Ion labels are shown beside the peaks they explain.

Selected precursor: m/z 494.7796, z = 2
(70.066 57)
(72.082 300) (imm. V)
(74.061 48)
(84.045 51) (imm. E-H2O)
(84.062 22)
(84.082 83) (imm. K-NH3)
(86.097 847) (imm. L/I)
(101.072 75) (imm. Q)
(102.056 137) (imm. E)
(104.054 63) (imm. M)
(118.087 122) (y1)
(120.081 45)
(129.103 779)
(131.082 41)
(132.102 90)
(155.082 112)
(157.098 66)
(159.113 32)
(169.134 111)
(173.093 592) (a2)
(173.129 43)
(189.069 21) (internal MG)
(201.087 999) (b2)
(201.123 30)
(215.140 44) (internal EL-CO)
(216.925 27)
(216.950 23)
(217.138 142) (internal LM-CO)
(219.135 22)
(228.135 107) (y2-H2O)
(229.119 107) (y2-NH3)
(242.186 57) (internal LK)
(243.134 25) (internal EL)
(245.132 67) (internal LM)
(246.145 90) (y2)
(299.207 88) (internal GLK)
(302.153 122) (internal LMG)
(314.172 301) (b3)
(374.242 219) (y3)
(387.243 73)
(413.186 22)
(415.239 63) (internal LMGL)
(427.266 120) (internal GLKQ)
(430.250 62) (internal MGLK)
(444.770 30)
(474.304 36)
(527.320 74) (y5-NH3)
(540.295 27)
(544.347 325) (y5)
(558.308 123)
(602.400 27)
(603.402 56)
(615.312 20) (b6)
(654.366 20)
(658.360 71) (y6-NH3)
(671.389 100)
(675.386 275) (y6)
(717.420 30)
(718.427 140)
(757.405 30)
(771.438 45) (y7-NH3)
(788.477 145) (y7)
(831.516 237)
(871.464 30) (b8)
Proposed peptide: AELMGLKQV, probability 0.99
PTMs: none; Molecular formula: C43H77N11O13S; Calculated mass: 987.5423 Da; Taxon: Homo sapiens; Measured neutral mass: 987.545 Da

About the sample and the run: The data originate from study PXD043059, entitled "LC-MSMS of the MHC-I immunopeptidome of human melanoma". The sample material stems from Homo sapiens. Enzyme field: none; sample not digested. MS instrument: orbitrap.